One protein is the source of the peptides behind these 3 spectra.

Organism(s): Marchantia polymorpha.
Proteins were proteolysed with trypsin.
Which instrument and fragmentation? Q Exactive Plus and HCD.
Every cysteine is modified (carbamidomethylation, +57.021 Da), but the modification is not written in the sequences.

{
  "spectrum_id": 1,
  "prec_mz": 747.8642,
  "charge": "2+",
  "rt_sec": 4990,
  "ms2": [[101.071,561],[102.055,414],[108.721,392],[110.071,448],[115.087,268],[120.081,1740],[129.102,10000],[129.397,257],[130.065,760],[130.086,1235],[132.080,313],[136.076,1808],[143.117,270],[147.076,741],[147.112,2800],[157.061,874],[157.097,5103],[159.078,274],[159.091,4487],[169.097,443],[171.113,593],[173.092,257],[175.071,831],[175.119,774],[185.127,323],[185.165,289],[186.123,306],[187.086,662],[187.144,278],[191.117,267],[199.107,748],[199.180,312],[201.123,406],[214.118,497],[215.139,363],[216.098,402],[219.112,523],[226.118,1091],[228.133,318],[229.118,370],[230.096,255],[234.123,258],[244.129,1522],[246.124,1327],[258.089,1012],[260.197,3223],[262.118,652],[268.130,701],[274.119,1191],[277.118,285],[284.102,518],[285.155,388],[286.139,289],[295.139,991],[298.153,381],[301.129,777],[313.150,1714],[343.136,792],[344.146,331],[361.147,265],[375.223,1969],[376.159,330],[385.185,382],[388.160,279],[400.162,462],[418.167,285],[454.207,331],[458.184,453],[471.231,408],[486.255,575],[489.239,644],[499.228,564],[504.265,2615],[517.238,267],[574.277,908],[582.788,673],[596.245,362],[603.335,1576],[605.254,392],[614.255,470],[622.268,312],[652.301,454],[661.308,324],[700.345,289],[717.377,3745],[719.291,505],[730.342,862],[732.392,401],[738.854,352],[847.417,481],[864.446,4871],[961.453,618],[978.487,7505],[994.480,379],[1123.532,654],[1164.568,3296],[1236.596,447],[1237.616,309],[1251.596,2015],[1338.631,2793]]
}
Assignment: GVSSWNFNVEDLK, almost certain, 99%
Peak assignments:
- 102.055: immonium E
- 120.081: immonium F
- 129.102: a2
- 130.086: y1-NH3
- 147.076: internal SS-CO
- 147.112: y1
- 157.061: internal SS-H2O
- 157.097: b2
- 159.091: immonium W
- 175.071: internal SS
- 186.123: internal NV-CO
- 201.123: internal VE-CO
- 214.118: internal NV
- 226.118: b3-H2O
- 229.118: internal VE
- 234.123: internal NF-CO
- 244.129: b3
- 246.124: internal SW-CO
- 260.197: y2
- 262.118: internal NF
- 274.119: internal SW
- 301.129: internal WN
- 313.150: b4-H2O
- 344.146: internal VED
- 361.147: internal SSW
- 375.223: y3
- 376.159: internal NFN
- 388.160: internal SWN
- 486.255: y4-H2O
- 499.228: b5-H2O
- 504.265: y4
- 517.238: b5
- 574.277: y9-NH3++
- 582.788: y9++
- 603.335: y5
- 614.255: b6-NH3
- 661.308: y11-NH3++
- 700.345: y6-NH3
- 717.377: y6
- 738.854: prec-H2O++
- 847.417: y7-NH3
- 864.446: y7
- 961.453: y8-NH3
- 978.487: y8
- 1164.568: y9
- 1251.596: y10
- 1338.631: y11

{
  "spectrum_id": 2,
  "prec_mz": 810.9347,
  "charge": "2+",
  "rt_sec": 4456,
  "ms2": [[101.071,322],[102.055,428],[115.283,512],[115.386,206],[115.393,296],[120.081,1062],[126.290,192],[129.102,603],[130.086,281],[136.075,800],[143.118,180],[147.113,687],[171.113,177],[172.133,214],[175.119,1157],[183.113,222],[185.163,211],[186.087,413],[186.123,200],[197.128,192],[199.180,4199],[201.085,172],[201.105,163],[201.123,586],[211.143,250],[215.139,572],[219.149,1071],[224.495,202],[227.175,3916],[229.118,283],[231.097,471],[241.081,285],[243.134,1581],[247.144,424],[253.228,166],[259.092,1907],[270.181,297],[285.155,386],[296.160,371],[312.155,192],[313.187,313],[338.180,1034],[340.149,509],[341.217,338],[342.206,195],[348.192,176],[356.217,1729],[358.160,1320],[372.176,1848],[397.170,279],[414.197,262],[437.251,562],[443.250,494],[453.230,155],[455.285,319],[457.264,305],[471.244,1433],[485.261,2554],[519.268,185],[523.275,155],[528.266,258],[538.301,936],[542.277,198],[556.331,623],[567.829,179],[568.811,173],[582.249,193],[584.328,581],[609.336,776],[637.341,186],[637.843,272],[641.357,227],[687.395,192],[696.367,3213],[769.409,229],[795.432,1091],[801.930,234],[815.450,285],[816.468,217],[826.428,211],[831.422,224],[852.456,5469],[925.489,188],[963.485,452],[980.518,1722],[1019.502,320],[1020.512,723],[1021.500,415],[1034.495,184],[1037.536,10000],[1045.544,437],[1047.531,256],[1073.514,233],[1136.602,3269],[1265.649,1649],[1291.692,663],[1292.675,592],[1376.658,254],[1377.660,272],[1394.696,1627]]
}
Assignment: ILEEVGQGVSATVYR, almost certain, 99%
Peak assignments:
- 101.071: immonium Q
- 102.055: immonium E
- 136.075: immonium Y
- 175.119: y1
- 183.113: internal TV-H2O
- 186.087: internal GQ
- 199.180: a2
- 201.123: internal TV
- 215.139: internal LE-CO
- 227.175: b2
- 229.118: internal EV
- 231.097: internal EE-CO
- 241.081: internal EE-H2O
- 243.134: internal LE
- 259.092: internal EE
- 285.155: internal VGQ
- 338.180: y2
- 340.149: internal EEV-H2O
- 356.217: b3
- 358.160: internal EEV
- 372.176: internal LEE
- 414.197: internal EVGQ
- 437.251: y3
- 457.264: a4
- 471.244: internal LEEV
- 485.261: b4
- 519.268: y10++
- 538.301: y4
- 556.331: a5
- 568.811: y11++
- 584.328: b5
- 609.336: y5
- 641.357: b6
- 696.367: y6
- 769.409: b7
- 795.432: y7
- 801.930: prec-H2O++
- 826.428: b8
- 852.456: y8
- 925.489: b9
- 963.485: y9-NH3
- 980.518: y9
- 1020.512: y10-NH3
- 1037.536: y10
- 1136.602: y11
- 1265.649: y12
- 1377.660: y13-NH3
- 1394.696: y13

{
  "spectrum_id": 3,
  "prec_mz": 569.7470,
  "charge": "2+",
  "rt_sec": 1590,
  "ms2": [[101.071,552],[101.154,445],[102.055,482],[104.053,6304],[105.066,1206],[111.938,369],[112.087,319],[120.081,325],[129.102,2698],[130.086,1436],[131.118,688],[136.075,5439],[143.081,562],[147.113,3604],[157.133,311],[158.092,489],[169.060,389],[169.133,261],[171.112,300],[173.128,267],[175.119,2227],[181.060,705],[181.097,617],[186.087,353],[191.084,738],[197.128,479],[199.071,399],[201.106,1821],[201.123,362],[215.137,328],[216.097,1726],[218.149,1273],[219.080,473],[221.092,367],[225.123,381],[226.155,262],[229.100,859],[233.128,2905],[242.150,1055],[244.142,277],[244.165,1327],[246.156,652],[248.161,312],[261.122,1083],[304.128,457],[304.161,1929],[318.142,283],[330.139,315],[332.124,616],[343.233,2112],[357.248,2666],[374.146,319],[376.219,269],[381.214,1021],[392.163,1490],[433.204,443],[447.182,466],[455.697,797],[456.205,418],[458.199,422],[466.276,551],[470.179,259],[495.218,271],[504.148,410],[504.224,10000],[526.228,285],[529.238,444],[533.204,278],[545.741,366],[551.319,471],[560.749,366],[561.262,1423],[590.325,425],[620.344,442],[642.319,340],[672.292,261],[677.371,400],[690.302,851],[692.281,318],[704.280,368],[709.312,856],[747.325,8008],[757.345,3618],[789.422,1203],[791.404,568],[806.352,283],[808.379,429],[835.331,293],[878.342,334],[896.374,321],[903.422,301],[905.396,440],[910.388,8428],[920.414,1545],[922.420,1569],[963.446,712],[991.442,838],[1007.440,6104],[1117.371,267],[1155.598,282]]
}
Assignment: MPYGEQEER, almost certain, 99%
Peak assignments:
- 101.071: immonium Q
- 102.055: immonium E
- 104.053: immonium M
- 112.087: immonium R-NH3
- 136.075: immonium Y
- 158.092: y1-NH3
- 175.119: y1
- 201.106: a2
- 221.092: internal YG
- 229.100: b2
- 233.128: internal PY-CO
- 261.122: internal PY
- 304.161: y2
- 318.142: internal PYG
- 392.163: b3
- 433.204: y3
- 447.182: y7-NH3++
- 455.697: y7++
- 495.218: y8-H2O++
- 504.224: y8++
- 561.262: y4
- 672.292: y5-H2O
- 690.302: y5
- 747.325: y6
- 835.331: b7
- 910.388: y7
- 1007.440: y8

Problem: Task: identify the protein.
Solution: Protein kinase domain-containing protein (AXG93_3310s1170, A0A176W0X2).

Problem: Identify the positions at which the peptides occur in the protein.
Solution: ILEEVGQGVSATVYR (27-41), MPYGEQEER (326-334), GVSSWNFNVEDLK (342-354).

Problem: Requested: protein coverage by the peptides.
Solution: 5% of the sequence (37 out of 795 residues).